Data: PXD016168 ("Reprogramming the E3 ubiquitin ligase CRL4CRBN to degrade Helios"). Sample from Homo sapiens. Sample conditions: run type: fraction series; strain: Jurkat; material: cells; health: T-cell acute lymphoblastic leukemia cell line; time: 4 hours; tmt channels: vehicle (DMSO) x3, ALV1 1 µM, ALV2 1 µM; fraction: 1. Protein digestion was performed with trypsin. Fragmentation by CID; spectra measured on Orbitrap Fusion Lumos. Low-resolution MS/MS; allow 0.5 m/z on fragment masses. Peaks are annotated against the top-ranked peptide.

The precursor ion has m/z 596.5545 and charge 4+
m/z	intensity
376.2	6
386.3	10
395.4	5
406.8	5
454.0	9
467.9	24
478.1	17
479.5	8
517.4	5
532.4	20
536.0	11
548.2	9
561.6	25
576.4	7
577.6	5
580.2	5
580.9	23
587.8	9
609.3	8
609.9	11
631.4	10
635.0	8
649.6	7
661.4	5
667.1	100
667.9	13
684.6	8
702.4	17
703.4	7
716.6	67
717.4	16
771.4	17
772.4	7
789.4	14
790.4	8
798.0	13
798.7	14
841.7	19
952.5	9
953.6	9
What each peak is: 376.2 y1; 479.5 y5 2+; 536.0 y6 2+; 609.3 y7 2+; 667.1 y8 2+; 716.6 y9 2+; 478.1 y9 3+; 798.0 y10 2+; 532.4 y10 3+; 841.7 y11 2+; 561.6 y11 3+; 631.4 b5; 702.4 b6; 789.4 b7; 952.5 b8; 771.4 b7-H2O; 467.9 b8-H2O 2+; 703.4 b6 isotope; 772.4 b7-H2O isotope; 790.4 b7 isotope
Sequence: (+229.16)-SLSGGASYVDFLC(+57.02)HM(+15.99)HK(+229.16)
Conf.: very high
Modifications: a TMT 6/10/11-plex tag on the N-terminus, carbamidomethylation on C13, oxidation on M15 and a TMT 6/10/11-plex tag on K17
Chemical formula: C99[13C]8H165N25[15N]2O30S2
Calculated mass: 2382.1866 Da
Precursor error: +1.0 ppm
Explained intensity: 69%
Source protein: Protein transport protein Sec24C (SEC24C, P53992)
Location: 1071-1087
Organism: Homo sapiens
Measured neutral mass: 2382.189 Da
Order not fixed by the main ion series: S1-G5, C13-H16